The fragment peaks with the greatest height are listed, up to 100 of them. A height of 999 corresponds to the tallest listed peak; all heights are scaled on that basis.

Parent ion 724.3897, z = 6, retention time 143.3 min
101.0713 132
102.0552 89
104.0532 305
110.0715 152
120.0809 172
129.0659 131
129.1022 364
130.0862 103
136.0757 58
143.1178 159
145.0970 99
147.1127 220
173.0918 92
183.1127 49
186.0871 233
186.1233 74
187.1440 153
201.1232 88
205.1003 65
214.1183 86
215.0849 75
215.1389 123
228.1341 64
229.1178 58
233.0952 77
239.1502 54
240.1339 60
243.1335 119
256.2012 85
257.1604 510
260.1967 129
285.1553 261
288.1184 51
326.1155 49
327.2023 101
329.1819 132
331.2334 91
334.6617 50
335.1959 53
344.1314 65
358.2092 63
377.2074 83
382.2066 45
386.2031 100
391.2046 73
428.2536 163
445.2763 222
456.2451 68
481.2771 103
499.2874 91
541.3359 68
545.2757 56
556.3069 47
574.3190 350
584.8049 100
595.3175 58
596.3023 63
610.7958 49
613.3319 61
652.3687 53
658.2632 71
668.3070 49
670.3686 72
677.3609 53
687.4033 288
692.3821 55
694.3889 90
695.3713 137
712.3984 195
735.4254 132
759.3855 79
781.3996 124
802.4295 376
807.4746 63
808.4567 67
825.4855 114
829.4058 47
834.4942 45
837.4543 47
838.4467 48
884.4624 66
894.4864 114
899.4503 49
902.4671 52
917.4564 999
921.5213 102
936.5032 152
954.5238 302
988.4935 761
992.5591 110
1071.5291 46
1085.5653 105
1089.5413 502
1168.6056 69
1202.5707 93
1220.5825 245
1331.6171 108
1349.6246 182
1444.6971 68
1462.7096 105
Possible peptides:
1. (cam)-LLSHC(cam)LLVTLASHHPADFTPAVHASLDKFLASVSTVLTSK (0.15)
2. (cam)-LLSHC(cam)LLVTLASHHPADFTPAVHASLDKFIASVSTVLTSK (0.15)
3. LLSH(cam)C(cam)LLVTLASHHPADFTPAVHASLDKFLASVSTVLTSK (0.10)
Peaks accounted for, assuming the first: 147.1127 = y1, 335.1959 = y3, 735.4254 = y7, 834.4942 = y8, 921.5213 = y9, 992.5591 = y10, 499.2874 = y14(3+), 668.3070 = b5, 334.6617 = b5(2+), 781.3996 = b6, 391.2046 = b6(2+), 894.4864 = b7, 129.1022 = y1-H2O, 130.0862 = y1-NH3, 382.2066 = b6-H2O(2+), 143.1178 = a1, 256.2012 = a2, 110.0715 = imm(H), 120.0809 = imm(F)

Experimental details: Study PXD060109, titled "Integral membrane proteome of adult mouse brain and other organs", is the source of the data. The sample analysed here came from Mus musculus. Conditions of this sample: genotype: wild type; material: lung; extract: integral membrane fraction (carbonate-extracted); time: adult. The proteins underwent trypsin digestion.